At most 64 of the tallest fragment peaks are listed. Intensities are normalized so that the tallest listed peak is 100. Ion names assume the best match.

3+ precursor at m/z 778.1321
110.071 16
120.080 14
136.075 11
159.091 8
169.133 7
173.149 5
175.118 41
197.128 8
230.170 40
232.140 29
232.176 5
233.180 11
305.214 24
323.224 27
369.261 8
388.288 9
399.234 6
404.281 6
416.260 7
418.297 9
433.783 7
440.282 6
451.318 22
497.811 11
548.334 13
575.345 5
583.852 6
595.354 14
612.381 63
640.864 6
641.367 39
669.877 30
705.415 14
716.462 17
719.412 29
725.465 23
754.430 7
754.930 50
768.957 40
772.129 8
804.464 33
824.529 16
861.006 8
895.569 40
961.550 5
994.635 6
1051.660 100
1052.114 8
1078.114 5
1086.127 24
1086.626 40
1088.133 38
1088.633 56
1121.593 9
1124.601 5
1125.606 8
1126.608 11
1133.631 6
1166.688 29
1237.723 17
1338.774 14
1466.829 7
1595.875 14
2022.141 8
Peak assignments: 175.12 = y1, 416.26 = y3, 612.38 = y5, 725.47 = y6, 824.53 = y7, 895.57 = y8, 1051.66 = y10, 1237.72 = y12, 1466.83 = y14, 1595.88 = y15, 369.26 = b1(2+), 433.78 = b2(2+), 497.81 = b3(2+), 548.33 = b4(2+), 583.85 = b5(2+), 641.37 = b6(2+), 669.88 = b7(2+), 719.41 = b8(2+), 754.93 = b9(2+), 804.46 = b10(2+), 861.01 = b11(2+), 399.23 = y3-NH3, 595.35 = y5-NH3, 575.35 = b5-NH3(2+), 772.13 = p-H2O(3+), 1166.69 = p(2+), 169.13 = internal-PV-CO, 197.13 = internal-PV, 305.21 = tag ion
Top candidate: (+304.21)-K(+304.21)EQTADGVAVIPVLQR
Match confidence: 99%
Not ruled out: none close
Monoisotopic mass: 2331.3771 Da | Error: -1.1 ppm | Explained intensity: 55% | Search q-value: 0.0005 | Organism: Homo sapiens | Measured neutral mass: 2331.374 Da | Stretches of unproven order: P12-V13, L14-Q15

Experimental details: The sample was sourced from Homo sapiens. Enzymatic digestion was performed using trypsin. The measurements used Orbitrap Exploris 480 as the mass spectrometer and HCD for fragmentation.